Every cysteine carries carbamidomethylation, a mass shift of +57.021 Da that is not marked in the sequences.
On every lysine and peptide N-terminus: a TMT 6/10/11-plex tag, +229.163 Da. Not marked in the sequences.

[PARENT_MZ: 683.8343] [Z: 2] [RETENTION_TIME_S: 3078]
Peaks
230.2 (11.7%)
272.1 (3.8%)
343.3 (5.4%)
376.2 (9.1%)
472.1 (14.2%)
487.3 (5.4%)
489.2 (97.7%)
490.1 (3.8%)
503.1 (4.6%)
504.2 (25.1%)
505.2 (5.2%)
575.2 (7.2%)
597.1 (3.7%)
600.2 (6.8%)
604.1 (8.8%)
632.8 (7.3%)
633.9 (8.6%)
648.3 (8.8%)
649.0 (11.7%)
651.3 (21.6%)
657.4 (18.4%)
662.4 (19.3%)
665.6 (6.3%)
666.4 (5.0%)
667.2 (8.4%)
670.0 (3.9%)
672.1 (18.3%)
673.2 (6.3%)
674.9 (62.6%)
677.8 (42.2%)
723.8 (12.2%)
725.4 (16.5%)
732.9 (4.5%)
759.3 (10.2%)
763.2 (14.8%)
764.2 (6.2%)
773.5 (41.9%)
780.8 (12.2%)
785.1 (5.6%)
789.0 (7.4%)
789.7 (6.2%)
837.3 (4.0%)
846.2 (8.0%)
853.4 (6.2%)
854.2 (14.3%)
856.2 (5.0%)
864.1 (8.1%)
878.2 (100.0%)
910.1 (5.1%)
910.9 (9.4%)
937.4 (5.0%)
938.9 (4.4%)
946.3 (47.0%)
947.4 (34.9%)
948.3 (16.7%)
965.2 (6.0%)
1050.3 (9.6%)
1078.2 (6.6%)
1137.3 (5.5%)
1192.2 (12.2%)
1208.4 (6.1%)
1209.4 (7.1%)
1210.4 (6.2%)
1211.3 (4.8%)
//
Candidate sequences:
1. SWMEDSLNR	confident, 99%
Mods: only the fixed ones | Chemical formula: C55[13C]4H92N15[15N]O19S | Monoisotopic mass: 1365.6550 Da | Mass error: -0.7 ppm | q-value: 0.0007 | Source protein: Cytoplasmic polyadenylation element-binding protein 4 (Cpeb4, Q7TN98) | Protein positions: 359-367 | Species: Mus musculus | Order taken from the database: M3-E4
Labelled peaks:
878.2	b5
489.2	y4
674.9	p-H2O++
763.2	b4
472.1	y4-NH3
1192.2	b8
1050.3	y8
604.1	y5
864.1	y7
846.2	y7-H2O
1078.2	b7
764.2	b4 isotope
965.2	b6
937.4	a6
503.1	b2
490.1	y4 isotope

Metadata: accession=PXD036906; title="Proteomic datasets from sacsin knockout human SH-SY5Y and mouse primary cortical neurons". The sample derives from Mus musculus. Proteolysis was carried out with trypsin. Fragmentation type: CID. Expect fragment mass errors of up to 0.5 m/z.